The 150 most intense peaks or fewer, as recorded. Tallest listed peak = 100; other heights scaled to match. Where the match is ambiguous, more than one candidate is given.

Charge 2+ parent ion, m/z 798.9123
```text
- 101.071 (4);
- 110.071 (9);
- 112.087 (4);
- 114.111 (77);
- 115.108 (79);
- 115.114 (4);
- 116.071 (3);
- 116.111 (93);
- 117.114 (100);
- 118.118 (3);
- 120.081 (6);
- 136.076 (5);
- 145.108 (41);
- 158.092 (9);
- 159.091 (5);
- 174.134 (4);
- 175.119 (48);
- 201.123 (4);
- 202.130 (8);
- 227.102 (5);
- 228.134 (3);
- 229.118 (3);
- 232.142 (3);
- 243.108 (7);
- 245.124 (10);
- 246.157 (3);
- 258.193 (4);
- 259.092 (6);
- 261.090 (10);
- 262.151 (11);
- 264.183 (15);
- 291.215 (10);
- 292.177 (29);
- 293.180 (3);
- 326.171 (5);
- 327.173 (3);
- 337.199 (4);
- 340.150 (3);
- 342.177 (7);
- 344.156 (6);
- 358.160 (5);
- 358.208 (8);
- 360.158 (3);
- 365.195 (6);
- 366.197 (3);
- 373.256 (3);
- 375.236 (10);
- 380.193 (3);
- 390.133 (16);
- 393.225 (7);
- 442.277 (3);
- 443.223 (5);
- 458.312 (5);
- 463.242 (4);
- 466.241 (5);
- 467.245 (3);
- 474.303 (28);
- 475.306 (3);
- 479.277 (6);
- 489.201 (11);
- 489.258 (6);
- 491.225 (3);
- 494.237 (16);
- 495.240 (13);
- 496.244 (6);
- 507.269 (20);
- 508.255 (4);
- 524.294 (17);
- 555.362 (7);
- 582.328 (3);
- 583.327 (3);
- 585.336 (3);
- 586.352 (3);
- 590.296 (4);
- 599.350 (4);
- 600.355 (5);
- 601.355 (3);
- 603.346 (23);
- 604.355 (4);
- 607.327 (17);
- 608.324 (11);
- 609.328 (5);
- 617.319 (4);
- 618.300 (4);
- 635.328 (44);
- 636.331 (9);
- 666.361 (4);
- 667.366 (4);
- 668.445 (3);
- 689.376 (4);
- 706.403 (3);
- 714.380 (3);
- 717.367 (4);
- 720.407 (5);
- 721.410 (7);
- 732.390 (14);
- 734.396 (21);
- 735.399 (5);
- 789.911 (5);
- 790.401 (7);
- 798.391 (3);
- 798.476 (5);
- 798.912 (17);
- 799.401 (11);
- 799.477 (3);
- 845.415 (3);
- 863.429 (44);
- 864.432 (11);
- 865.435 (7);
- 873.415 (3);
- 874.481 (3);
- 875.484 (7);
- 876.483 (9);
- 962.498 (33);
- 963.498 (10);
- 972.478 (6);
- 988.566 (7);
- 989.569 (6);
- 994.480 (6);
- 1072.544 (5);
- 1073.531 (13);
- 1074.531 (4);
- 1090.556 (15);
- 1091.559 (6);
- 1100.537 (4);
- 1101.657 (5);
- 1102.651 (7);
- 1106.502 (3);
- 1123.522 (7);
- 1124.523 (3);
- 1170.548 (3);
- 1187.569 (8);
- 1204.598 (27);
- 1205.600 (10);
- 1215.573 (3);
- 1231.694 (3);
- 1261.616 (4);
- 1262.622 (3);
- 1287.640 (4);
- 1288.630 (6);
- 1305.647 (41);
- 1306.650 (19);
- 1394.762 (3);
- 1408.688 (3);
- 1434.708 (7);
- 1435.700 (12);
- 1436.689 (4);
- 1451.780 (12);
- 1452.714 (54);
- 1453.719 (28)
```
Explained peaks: y1+ (175.119), y2+ (262.151), y3+ (375.236), y4+ (474.303), y5+ (603.346), y6+ (732.390), y7+ (863.429), y8+ (962.498), y9+ (1090.556), y10+ (1204.598), y11+ (1305.647), b1+ (292.177), b2+ (393.225), b3+ (507.269), b4+ (635.328), b5+ (734.396), b7+ (994.480), b8+ (1123.522), y1-NH3+ (158.092), y2-NH3+ (245.124), y3-NH3+ (358.208), y5-H2O+ (585.336), y6-H2O+ (714.380), y7-H2O+ (845.415), y9-H2O+ (1072.544), y9-NH3+ (1073.531), y10-NH3+ (1187.569), y11-H2O+ (1287.640), y11-NH3+ (1288.630), b3-H2O+ (489.258), b4-H2O+ (617.319), b4-NH3+ (618.300), b5-NH3+ (717.367), b8-NH3+ (1106.502), a1+ (264.183), a3+ (479.277), a5+ (706.403), precursor-H2O++ (789.911), precursor-NH3++ (790.401), precursor++ (798.912), internal LS (201.123), internal QV (228.134), internal EV (229.118), internal NQ (243.108), internal EE (259.092), internal ME (261.090), internal EEV-H2O (340.150), internal NQV (342.177), internal TNQ (344.156), internal EEV (358.160), internal VME (360.158), internal MEE (390.133), internal TNQV (443.223), internal VMEE (489.201), Imm-Q (101.071), Imm-R-NH3 (112.087), Imm-F (120.081), cleaved tag (145.108), reporter (114.111), reporter (115.108), reporter (115.114), reporter (116.111), reporter (117.114), reporter isotope (118.118), b1+ isotope (293.180), y4+ isotope (475.306), y5+ isotope (604.355), b4+ isotope (636.331), b5+ isotope (735.399), y7+ isotope (864.432), y7+ 2nd isotope (865.435), y8+ isotope (963.498), y9-NH3+ isotope (1074.531), y9+ isotope (1091.559), b8+ isotope (1124.523), y10+ isotope (1205.600), y11+ isotope (1306.650)
Potential peptides:
1. [+144.1021]-FTNQVMEEVLSR (99%)
Mods: an iTRAQ 4-plex tag on the N-terminus | Precursor mass error: +0.1 ppm | Bond coverage: 11 of 11 | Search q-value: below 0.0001 | Protein's organism: Mus musculus | Measured neutral mass: 1595.810 Da

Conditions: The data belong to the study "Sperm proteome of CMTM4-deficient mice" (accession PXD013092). The sample material stems from Mus musculus. The enzyme used for digestion was trypsin. Instrument: Q Exactive.